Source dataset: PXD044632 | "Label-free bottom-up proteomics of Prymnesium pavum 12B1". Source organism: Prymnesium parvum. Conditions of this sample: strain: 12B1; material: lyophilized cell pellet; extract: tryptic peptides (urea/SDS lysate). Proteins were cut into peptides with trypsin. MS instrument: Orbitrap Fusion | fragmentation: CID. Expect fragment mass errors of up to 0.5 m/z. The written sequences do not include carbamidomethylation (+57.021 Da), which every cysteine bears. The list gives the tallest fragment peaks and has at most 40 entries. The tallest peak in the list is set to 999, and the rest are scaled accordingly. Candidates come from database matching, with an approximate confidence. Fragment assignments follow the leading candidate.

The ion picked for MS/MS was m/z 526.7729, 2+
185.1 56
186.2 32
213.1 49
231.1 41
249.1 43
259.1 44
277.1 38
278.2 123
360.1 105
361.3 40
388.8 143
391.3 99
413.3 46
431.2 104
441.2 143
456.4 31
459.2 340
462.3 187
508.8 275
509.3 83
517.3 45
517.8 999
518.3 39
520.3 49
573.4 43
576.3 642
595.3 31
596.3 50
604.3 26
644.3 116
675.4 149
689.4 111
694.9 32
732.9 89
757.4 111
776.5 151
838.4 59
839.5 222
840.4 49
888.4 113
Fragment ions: y2+ +MK (278.2); y3+ +L (391.3); y4+ +A (462.3); y5+ +N (576.3); y6+ +V (675.4); y7+ +T (776.5); y7++ (388.8); b2+ +EF (277.1); b2-H2O+ (259.1); b3-H2O+ (360.1); b4-H2O+ (459.2); b5-H2O+ (573.4); b6-H2O+ (644.3); b7-H2O+ (757.4); b8-H2O+ (888.4); a2+ (249.1); prec-H2O++ (517.8)
Best hit: EFTVNALMK
Conf.: firm, 99%
Chemical formula: C47H77N11O14S | Calculated monoisotopic mass: 1051.5372 Da | Matched intensity: 67% | Bonds covered: 6 of 8 | From protein: AP-1 complex subunit gamma (AB1Y20_000295, A0AB34K4Y2) | Residues: 522-530 | Neutral mass: 1051.531 Da | Order not fixed by the main ion series: E1-F2, M8-K9